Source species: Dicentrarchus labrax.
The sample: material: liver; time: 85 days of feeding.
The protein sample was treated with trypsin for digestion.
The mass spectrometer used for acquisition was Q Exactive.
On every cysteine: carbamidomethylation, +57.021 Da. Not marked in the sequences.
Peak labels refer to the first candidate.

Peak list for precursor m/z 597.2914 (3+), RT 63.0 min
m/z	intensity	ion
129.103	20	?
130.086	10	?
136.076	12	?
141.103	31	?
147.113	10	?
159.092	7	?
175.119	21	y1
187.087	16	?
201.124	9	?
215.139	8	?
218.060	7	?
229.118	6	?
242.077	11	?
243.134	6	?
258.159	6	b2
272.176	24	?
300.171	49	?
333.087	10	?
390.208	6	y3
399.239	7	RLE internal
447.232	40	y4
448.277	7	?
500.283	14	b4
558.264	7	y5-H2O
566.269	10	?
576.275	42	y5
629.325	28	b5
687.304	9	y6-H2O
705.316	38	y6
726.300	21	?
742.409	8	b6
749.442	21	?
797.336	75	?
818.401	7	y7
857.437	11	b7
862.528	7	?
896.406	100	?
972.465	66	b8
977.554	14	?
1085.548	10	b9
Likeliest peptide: TRLEELDDLEEGSQR
Assignment confidence: high, 99%
Alternative assignments: nothing close
Precursor error: +1.9 ppm
Explained intensity: 39%
Backbone bonds with an ion: 11 of 14
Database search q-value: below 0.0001
Observed mass: 1788.852 Da
Residues the ladder does not order: T1-R2, L3-E4, S13-Q14